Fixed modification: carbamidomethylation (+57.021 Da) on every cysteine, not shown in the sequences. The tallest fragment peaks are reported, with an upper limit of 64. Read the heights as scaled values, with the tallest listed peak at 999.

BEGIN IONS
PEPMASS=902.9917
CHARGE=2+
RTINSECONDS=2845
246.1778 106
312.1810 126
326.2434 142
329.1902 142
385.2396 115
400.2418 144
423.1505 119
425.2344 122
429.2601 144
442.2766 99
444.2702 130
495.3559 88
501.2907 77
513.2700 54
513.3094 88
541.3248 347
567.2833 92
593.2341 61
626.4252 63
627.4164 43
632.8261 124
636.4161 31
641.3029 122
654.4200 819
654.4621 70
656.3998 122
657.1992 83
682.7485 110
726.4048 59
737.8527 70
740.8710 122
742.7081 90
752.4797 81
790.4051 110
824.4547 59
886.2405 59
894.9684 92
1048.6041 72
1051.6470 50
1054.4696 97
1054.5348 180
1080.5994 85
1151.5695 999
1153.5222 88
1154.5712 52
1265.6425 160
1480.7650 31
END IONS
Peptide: LLVTGGLPDALSTGDTFK
Match confidence: 60%
Also possible: something else, 40%
Assigned peaks: 1151.57 -> y11, 654.42 -> b7, 541.32 -> b6, 326.24 -> b3, 632.83 -> y12(2+), 567.28 -> y5, 626.43 -> a7, 636.42 -> b7-H2O

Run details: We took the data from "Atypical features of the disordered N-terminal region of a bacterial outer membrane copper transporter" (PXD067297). The sample was obtained from Caulobacter vibrioides NA1000. Digestion: trypsin. Instrument used: timsTOF Pro.